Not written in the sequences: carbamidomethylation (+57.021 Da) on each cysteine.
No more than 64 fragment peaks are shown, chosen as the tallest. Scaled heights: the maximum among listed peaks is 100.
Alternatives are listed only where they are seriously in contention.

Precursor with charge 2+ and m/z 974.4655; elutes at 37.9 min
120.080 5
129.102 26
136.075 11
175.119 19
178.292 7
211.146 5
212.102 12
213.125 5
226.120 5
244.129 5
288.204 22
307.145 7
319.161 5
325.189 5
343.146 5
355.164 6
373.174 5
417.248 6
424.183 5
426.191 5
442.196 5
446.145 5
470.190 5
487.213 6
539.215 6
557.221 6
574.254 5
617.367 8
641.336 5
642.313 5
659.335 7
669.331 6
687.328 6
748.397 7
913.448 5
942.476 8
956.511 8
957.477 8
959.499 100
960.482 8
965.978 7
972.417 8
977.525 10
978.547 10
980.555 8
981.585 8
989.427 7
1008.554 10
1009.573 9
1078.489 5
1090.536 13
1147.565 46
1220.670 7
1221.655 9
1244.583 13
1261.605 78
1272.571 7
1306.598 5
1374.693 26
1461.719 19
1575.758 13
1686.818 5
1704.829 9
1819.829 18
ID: KDENSINGMPNMTVELR
ID confidence: 99%
Modifications: none | Explained intensity: 68% | Backbone bonds with an ion: 14 of 16 | Protein's organism: Mus musculus | Neutral mass: 1946.916 Da
Peak annotations: y1 (175.119); y2 (288.204); y3 (417.248); y5 (617.367); y6 (748.397); y8 (959.499); y9 (1090.536); y10 (1147.565); y11 (1261.605); y12 (1374.693); y13 (1461.719); y14 (1575.758); y15 (1704.829); y16 (1819.829); b2 (244.129); b3 (373.174); b4 (487.213); b5 (574.254); b6 (687.328); b9 (989.427); y8-NH3 (942.476); y11-NH3 (1244.583); y15-H2O (1686.818); b2-H2O (226.120); b3-H2O (355.164); b4-NH3 (470.190); b5-NH3 (557.221); b6-H2O (669.331); b9-NH3 (972.417); a6 (659.335); int(PN) (212.102); int(MPN) (343.146)

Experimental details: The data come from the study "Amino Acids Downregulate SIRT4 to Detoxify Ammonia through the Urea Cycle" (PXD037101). Organism of origin: Mus musculus. The sample: material: liver; extract: carbamyl-lysine peptide immunoenrichment. Cleavage enzyme: trypsin. Instrument: Orbitrap Fusion Lumos; fragmentation: HCD.